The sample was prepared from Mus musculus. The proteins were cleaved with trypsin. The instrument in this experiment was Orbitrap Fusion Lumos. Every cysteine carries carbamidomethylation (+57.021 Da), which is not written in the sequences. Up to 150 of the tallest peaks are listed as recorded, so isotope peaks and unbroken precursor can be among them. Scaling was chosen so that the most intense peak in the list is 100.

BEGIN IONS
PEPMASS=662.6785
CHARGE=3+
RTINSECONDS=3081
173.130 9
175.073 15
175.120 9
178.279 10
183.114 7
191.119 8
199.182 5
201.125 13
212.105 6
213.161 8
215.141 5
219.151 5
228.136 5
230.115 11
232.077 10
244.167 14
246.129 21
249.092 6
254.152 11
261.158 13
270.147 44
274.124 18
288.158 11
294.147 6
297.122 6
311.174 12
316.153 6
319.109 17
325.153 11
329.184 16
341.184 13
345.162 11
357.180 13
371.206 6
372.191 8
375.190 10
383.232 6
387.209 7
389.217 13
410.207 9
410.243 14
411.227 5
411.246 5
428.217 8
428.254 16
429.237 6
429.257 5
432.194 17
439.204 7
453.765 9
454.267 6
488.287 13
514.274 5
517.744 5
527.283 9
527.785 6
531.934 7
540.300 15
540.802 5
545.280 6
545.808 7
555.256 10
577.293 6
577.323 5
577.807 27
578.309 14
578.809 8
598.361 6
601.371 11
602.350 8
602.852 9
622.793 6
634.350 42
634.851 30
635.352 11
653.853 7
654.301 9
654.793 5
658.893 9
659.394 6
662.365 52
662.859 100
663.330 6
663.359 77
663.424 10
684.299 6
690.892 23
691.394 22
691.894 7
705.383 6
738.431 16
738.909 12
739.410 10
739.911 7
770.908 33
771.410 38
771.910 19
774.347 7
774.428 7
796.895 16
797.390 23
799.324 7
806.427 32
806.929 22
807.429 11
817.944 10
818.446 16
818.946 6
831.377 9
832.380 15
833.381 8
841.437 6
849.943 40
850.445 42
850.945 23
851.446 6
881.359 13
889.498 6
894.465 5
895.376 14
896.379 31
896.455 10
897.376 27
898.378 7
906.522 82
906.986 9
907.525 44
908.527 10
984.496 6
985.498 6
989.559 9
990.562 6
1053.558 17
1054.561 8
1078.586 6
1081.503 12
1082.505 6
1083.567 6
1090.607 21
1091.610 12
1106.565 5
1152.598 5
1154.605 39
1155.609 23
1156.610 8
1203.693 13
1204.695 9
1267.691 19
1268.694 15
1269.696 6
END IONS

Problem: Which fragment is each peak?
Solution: 261.16 -> y(2) +NK, 389.22 -> y(3) +Q, 488.29 -> y(4) +V, 601.37 -> y(5) +L, 738.43 -> y(6) +H, 906.52 -> y(8) +PA, 453.77 -> y(8)²⁺, 1053.56 -> y(9) +M(+15.99), 527.28 -> y(9)²⁺, 1154.61 -> y(10) +T, 577.81 -> y(10)²⁺, 1267.69 -> y(11) +I, 634.35 -> y(11)²⁺, 690.89 -> y(12)²⁺ +I, 770.91 -> y(13)²⁺ +C, 806.43 -> y(14)²⁺ +A, 849.94 -> y(15)²⁺ +S, 175.07 -> b(2) +SS, 288.16 -> b(3) +L, 375.19 -> b(4) +S, 371.21 -> y(3)-H2O, 372.19 -> y(3)-NH3, 889.50 -> y(8)-NH3, 989.56 -> y(9)-CH4SO, 1090.61 -> y(10)-CH4SO, 545.81 -> y(10)-CH4SO²⁺, 1203.69 -> y(11)-CH4SO, 602.35 -> y(11)-CH4SO²⁺, 658.89 -> y(12)-CH4SO²⁺, 738.91 -> y(13)-CH4SO²⁺, 774.43 -> y(14)-CH4SO²⁺, 817.94 -> y(15)-CH4SO²⁺, 841.44 -> y(15)-NH3²⁺, 270.15 -> b(3)-H2O, 357.18 -> b(4)-H2O, 428.22 -> b(5)-H2O, 173.13 -> SL-CO internal, 183.11 -> SL-H2O internal, 201.13 -> SL internal, 213.16 -> LV internal, 215.14 -> IT internal, 228.14 -> VQ internal, 232.08 -> AC internal, 246.13 -> CI-CO internal, 249.09 -> TM(+15.99) internal, 274.12 -> CI internal, 319.11 -> SAC internal, 345.16 -> ACI internal, 387.21 -> CII internal, 432.19 -> LSAC internal, 454.27 -> y(8)²⁺ isotope, 527.79 -> y(9)²⁺ isotope, 578.31 -> y(10)²⁺ isotope, 578.81 -> y(10)²⁺ 2nd isotope, 602.85 -> y(11)-CH4SO²⁺ isotope, 634.85 -> y(11)²⁺ isotope, 635.35 -> y(11)²⁺ 2nd isotope, 659.39 -> y(12)-CH4SO²⁺ isotope, 691.39 -> y(12)²⁺ isotope, 691.89 -> y(12)²⁺ 2nd isotope, 739.41 -> y(13)-CH4SO²⁺ isotope, 739.91 -> y(13)-CH4SO²⁺ 2nd isotope, 771.41 -> y(13)²⁺ isotope, 771.91 -> y(13)²⁺ 2nd isotope, 806.93 -> y(14)²⁺ isotope, 807.43 -> y(14)²⁺ 2nd isotope, 818.45 -> y(15)-CH4SO²⁺ isotope, 818.95 -> y(15)-CH4SO²⁺ 2nd isotope, 850.45 -> y(15)²⁺ isotope, 850.95 -> y(15)²⁺ 2nd isotope, 851.45 -> y(15)²⁺ 3rd isotope, 907.53 -> y(8) isotope, 908.53 -> y(8) 2nd isotope, 990.56 -> y(9)-CH4SO isotope, 1054.56 -> y(9) isotope, 1091.61 -> y(10)-CH4SO isotope, 1155.61 -> y(10) isotope, 1156.61 -> y(10) 2nd isotope, 1204.70 -> y(11)-CH4SO isotope, 1268.69 -> y(11) isotope, 1269.70 -> y(11) 2nd isotope

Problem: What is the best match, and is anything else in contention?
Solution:
* SSLSACIITM(+15.99)PAHLVQNK (confidence 0.99)